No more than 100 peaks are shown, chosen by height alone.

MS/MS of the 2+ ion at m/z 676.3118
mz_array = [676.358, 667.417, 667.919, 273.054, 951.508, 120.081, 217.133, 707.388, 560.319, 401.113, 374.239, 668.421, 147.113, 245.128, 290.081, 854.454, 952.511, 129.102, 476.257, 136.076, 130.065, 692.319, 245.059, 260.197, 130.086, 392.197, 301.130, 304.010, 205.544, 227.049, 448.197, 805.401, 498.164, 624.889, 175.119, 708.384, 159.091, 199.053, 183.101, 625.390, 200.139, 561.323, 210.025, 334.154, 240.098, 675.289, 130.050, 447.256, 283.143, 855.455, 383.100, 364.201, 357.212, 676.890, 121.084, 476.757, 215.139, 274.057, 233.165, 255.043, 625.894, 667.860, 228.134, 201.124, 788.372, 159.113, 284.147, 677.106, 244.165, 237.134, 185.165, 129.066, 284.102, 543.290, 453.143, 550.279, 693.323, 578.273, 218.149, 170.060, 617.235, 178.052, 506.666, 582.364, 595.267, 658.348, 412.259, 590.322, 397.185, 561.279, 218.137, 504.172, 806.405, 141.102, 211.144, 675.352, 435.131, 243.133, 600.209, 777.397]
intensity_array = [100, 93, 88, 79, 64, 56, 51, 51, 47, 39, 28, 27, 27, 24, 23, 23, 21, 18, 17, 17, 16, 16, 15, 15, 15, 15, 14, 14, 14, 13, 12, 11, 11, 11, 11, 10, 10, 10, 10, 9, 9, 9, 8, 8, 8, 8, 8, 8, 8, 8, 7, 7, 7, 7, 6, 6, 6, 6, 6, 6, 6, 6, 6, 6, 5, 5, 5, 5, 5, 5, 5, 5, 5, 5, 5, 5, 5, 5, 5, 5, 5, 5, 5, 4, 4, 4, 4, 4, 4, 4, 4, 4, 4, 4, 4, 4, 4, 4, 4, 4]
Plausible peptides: {"C(pyrocam)EQPFFWNIK": "moderate"}
Neutral mass: 1350.609 Da
Matched peaks:
273.054  b2
951.508  y7
120.081  immonium F
217.133  internal PF-CO
707.388  y5
560.319  y4
401.113  b3
374.239  y3
147.113  y1
245.128  internal PF
854.454  y6
952.511  y7 isotope
129.102  y1-H2O
476.257  y7++
692.319  internal PFFWN
245.059  a2
260.197  y2
130.086  y1-NH3
392.197  internal PFF
301.130  internal WN
448.197  internal FWN
805.401  internal PFFWNI
498.164  b4
159.091  immonium W
200.139  internal NI-CO
561.323  y4 isotope
334.154  internal FW
855.455  y6 isotope
383.100  b3-H2O
357.212  y3-NH3
121.084  immonium F isotope
476.757  y7++ isotope
274.057  b2 isotope
255.043  b2-H2O
228.134  internal NI
543.290  y4-NH3
693.323  internal PFFWN isotope
578.273  internal PFFW
595.267  internal FFWN
561.279  internal FWNI
218.137  internal PF-CO isotope
806.405  internal PFFWNI isotope

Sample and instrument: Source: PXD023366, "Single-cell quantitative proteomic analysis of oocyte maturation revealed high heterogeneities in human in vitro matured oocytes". The sample under study is from Homo sapiens. Sample conditions: material: oocyte (single cell); time: metaphase II; treatment: in vivo maturation. Protein digestion was performed with trypsin. For these measurements the instrument was Q Exactive HF and fragmentation was done by HCD.